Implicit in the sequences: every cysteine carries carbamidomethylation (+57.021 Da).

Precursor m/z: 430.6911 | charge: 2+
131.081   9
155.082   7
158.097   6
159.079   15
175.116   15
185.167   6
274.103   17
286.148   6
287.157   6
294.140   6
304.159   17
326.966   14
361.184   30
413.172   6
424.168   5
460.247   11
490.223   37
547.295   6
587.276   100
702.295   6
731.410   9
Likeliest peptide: SADPGEER
Probability: 0.99
Not ruled out: none
Matched intensity: 70%
Bonds covered: 5 of 7
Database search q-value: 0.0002
Observed mass: 859.368 Da
Labelled peaks: 131.081 = a2 | 155.082 = PG internal | 159.079 = b2 | 175.116 = y1 | 274.103 = b3 | 286.148 = y2-H2O | 294.140 = y5^2+ | 304.159 = y2 | 490.223 = y4 | 587.276 = y5 | 702.295 = y6

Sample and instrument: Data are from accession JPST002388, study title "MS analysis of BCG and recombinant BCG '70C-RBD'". Sample conditions: organism: Mycobacterium bovis BCG; medium: Sauton medium; extract: SDS-PAGE gel band, in-gel trypsin digest. Peptides were produced with trypsin as the protease. These spectra were measured on TripleTOF 5600.